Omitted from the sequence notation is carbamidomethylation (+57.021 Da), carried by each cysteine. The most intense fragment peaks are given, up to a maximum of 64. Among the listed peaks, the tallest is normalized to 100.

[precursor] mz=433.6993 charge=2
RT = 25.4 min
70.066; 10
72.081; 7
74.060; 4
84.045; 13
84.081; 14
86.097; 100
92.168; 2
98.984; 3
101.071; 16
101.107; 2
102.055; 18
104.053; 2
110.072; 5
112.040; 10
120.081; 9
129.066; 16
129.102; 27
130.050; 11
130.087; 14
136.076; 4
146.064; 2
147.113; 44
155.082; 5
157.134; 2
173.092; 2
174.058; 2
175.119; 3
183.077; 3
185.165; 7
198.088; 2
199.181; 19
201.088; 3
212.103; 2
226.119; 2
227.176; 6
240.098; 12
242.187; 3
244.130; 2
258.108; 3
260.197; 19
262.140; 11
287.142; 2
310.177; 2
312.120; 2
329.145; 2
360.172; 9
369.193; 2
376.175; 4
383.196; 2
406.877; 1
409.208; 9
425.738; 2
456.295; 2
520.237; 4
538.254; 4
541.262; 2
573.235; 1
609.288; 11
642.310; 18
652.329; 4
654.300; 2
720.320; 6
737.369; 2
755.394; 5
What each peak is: 147.11 y1 +K | 262.14 y2 +D | 409.21 y3 +F | 538.25 y4 +E | 609.29 y5 +A | 130.05 b1 +[Acetyl]-S | 258.11 b2 +Q | 329.15 b3 +A | 129.10 y1-H2O | 130.09 y1-NH3 | 244.13 y2-H2O | 520.24 y4-H2O | 720.32 y6-NH3 | 360.17 y6-H2O++ | 240.10 b2-H2O | 312.12 b3-NH3 | 102.06 a1 | 84.05 E-H2O immonium | 84.08 K-NH3 immonium | 101.07 Q immonium | 101.11 K immonium | 120.08 F immonium
Candidate: [Acetyl]-SQAEFDK, 99%
Chemical formula: C37H55N9O15; Calculated monoisotopic mass: 865.3818 Da; Mass error: +2.6 ppm; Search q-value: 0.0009; Observed mass: 865.384 Da; Order not fixed by the main ion series: none

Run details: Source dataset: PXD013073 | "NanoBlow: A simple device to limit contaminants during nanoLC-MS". Sample species: Mus musculus. The protease here was trypsin. Fragmentation: HCD; instrument: Q Exactive.